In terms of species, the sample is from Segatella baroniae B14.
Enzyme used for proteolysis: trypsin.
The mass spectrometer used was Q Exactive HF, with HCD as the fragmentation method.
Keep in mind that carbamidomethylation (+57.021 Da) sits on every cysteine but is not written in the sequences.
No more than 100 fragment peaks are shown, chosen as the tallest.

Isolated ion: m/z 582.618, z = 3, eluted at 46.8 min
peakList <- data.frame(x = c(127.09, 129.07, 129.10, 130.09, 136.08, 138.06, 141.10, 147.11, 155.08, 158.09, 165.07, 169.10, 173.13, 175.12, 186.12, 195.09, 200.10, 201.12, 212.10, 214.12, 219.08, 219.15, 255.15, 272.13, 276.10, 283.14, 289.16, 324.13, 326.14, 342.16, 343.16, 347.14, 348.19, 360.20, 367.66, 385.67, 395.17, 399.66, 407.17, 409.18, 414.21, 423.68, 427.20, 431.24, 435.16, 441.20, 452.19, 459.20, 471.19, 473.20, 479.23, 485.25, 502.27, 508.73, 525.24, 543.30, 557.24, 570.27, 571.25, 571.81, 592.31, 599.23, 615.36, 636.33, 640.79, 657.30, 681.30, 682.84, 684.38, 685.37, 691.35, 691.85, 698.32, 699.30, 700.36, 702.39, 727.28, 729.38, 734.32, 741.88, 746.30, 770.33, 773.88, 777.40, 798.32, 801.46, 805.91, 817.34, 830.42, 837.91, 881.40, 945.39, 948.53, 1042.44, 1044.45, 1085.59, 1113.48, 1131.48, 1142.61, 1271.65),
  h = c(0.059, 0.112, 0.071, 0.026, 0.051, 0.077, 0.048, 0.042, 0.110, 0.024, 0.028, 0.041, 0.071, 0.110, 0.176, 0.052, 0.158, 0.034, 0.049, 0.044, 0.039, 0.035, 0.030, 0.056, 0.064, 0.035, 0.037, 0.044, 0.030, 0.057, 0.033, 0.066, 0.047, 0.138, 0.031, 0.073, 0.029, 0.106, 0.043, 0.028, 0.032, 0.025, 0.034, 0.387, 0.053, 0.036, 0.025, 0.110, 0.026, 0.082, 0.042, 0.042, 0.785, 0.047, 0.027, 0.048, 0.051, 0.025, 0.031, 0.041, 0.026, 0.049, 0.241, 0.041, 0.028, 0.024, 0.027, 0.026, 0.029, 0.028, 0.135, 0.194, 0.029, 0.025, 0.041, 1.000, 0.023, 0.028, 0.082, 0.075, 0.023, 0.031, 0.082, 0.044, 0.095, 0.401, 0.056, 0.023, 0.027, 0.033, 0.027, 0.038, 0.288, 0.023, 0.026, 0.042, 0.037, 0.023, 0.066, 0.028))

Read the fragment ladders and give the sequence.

Taking the precursor at m/z 582.618 with its charge of 3+, we get a neutral mass of 1744.832 Da.

y fragments, read from the C-terminus, starting with one water and one proton (19.018):
y1 175.12: +156.10 = R
y2 289.16: +114.04 = N
y3 360.20: +71.04 = A
y4 431.24: +71.04 = A
y5 502.27: +71.03 = A
y6 615.36: +113.09 = L/I
y7 702.39: +87.03 = S
y8 801.46: +99.07 = V
y9 948.53: +147.07 = F
y10 1085.59: +137.06 = H
y11 1142.61: +57.02 = G
y12 1271.65: +129.04 = E
Beyond the last y ion, up to the whole peptide (MH+): 474.19 = residues left unassigned

Beginning at a proton (1.007), read the b ions from the N-terminus:
b? 129.07: +128.06 = tentatively Q, or A + G, order unknown
b? 200.10: +71.03 = A
b? 347.14: +147.04 = M(+15.99)
b? 798.32: +451.18 = residues left unassigned
b? 945.39: +147.07 = F
b? 1044.45: +99.06 = V
b? 1131.48: +87.03 = S

From b 347.14, y 1271.65 and the neutral mass: 128.06 = Q

The steps fix <gap 128.06>AM(ox)QEGHFVSLAAANR, where a mass stands for residues that they leave open. L is written for L/I.

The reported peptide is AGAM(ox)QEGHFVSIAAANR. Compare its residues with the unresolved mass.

The gap of 128.06 is AG, calculated 128.059.
Whole peptide: calculated 1744.832 Da, measured 1744.832.

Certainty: almost certain
Ions assigned:
175.12  y1
289.16  y2
360.20  y3
431.24  y4
502.27  y5
615.36  y6
702.39  y7
801.46  y8
948.53  y9
1085.59  y10
543.30  y10^2
1142.61  y11
571.81  y11^2
1271.65  y12
636.33  y12^2
700.36  y13^2
773.88  y14^2
837.91  y16^2
129.07  b2
200.10  b3
347.14  b4
798.32  b8
399.66  b8^2
945.39  b9
473.20  b9^2
1044.45  b10
1131.48  b11
158.09  y1-NH3
272.13  y2-NH3
414.21  y4-NH3
485.25  y5-NH3
684.38  y7-H2O
685.37  y7-NH3
691.35  y13-H2O^2
691.85  y13-NH3^2
741.88  y14-CH4SO^2
805.91  y16-CH4SO^2
283.14  b4-CH4SO
734.32  b8-CH4SO
1113.48  b11-H2O
557.24  b11-H2O^2
770.33  a8
173.13  int. SI-CO
195.09  int. GH
201.12  int. SI
214.12  int. AAA
219.08  int. AM(ox)
276.10  int. M(ox)Q
324.13  int. EGH
342.16  int. GHF
452.19  int. QEGH